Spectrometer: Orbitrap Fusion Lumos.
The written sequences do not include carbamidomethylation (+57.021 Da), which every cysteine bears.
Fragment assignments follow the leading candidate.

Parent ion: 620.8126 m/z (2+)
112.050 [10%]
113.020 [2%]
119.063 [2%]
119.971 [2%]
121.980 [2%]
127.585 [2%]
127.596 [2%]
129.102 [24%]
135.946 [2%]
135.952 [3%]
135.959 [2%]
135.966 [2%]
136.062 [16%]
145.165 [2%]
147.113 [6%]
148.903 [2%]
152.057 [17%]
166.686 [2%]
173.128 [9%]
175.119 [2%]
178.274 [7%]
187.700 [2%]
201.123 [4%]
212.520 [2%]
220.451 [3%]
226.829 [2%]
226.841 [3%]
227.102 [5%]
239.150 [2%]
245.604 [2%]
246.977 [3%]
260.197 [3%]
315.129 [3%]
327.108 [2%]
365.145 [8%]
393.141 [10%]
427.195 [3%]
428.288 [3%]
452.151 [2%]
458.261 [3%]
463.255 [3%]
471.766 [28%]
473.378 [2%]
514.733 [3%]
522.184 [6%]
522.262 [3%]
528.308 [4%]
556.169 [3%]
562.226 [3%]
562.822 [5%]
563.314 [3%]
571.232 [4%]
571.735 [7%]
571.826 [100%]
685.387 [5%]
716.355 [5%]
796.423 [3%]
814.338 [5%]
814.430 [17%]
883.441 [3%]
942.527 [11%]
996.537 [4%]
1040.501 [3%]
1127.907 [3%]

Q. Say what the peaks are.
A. 147.113: y1, 260.197: y2, 427.195: y3, 1040.501: y8, 201.123: b2, 458.261: b4, 814.430: b7, 129.102: y1-H2O, 428.288: y4-H3PO4, 685.387: y6-H3PO4, 942.527: y8-H3PO4, 471.766: y8-H3PO4 2+, 528.308: y9-H3PO4 2+, 796.423: b7-H2O, 996.537: b9-H3PO4, 173.128: a2, 571.826: precursor-H3PO4 2+

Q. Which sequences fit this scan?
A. SLKEEQVS(+79.97)IK, probability 0.99

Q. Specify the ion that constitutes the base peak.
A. m/z 571.826, ion precursor-H3PO4 2+, the whole peptide after loss of phosphoric acid.

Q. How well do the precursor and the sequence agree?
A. We calculate m/z 620.8129, so the error is -0.4 ppm.

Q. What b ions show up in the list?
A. b2, b4 and b7.

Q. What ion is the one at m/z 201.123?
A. At m/z 201.123 the ion is b2, which denotes the first 2 residues (SL), charge 1+.